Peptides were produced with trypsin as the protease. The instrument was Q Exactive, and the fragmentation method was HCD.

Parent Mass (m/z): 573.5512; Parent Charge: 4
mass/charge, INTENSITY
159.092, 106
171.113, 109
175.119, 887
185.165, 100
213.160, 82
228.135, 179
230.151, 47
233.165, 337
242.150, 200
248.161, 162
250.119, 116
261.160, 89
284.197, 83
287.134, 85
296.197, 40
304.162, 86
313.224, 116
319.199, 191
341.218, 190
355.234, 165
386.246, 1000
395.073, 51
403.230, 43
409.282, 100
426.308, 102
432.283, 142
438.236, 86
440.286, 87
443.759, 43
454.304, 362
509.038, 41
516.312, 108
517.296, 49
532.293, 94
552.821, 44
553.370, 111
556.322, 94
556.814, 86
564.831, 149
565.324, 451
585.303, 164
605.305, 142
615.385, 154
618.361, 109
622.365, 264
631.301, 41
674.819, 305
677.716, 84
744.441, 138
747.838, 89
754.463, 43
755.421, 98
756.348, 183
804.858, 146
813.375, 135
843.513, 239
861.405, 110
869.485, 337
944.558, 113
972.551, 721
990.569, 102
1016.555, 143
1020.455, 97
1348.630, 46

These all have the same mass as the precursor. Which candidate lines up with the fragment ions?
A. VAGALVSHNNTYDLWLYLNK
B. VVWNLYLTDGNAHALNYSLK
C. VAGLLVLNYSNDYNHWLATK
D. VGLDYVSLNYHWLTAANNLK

(C)

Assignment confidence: 99%
Identified fragments:
159.092 W immonium
171.113 b2
228.135 b3
230.151 y2-H2O
242.150 int AGL
248.161 y2
284.197 int GLL
313.224 a4
319.199 y3
341.218 b4
355.234 int AGLL
426.308 a5
432.283 y4
440.286 int LVLN
454.304 b5
553.370 b6
618.361 y5
631.301 y10²⁺
674.819 y11²⁺
747.838 y12-NH3²⁺
755.421 y6
756.348 y12²⁺
804.858 y13-NH3²⁺
813.375 y13²⁺
861.405 y14-NH3²⁺
1348.630 y11